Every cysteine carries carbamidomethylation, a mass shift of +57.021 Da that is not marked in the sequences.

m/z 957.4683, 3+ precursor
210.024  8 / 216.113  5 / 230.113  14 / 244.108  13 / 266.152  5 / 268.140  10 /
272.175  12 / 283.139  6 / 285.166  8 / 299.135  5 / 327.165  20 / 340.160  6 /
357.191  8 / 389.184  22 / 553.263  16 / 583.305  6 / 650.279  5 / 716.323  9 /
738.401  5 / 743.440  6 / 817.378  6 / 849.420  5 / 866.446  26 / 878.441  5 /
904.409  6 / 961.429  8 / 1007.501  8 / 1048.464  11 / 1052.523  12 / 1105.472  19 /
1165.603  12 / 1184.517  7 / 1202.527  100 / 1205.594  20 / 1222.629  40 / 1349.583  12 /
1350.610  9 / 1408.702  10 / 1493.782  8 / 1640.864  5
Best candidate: QRPGQGLEWIGWIFPGSGSTYYNEK
Certainty: firm
PTMs: none; Molecular formula: C133H188N34O38; Precursor error: +0.2 ppm; Intensity explained: 79%; Bonds covered: 15 of 24; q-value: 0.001; Stretches of unproven order: Q1-R2, P3-E8, Y22-K25
Labelled peaks: y11 at 1202.527; b11 at 1222.629; b8 at 866.446; int. FPGS at 389.184; b11-NH3 at 1205.594; y10 at 1105.472; y4 at 553.263; int. GW at 244.108; y12 at 1349.583; b9 at 1052.523; b10 at 1165.603; y9 at 1048.464; b2-NH3 at 268.140; b12 at 1408.702; y5 at 716.323; b2 at 285.166; y8 at 961.429; int. WIG at 357.191; y11-H2O at 1184.517; y6 at 817.378; int. PGQ at 283.139; y7 at 904.409; int. PGQG at 340.160; b10²⁺ at 583.305; int. GW-CO at 216.113; int. PGSG at 299.135; b8-NH3 at 849.420

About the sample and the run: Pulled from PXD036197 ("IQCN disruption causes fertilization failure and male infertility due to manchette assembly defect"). In terms of species, the sample is from Mus musculus. The study examines how loss of the IQ-motif protein IQCN causes sperm head defects and fertilization failure. Calmodulin was immunoprecipitated from testes of wild-type and Iqcn knockout mice (two per group) and co-precipitated proteins were quantified label-free by LC-MS to find calmodulin-binding proteins altered by IQCN loss. The digestion used trypsin. The spectra were recorded on Q Exactive HF. The software merged each recognised isotope cluster into one peak at charge 1.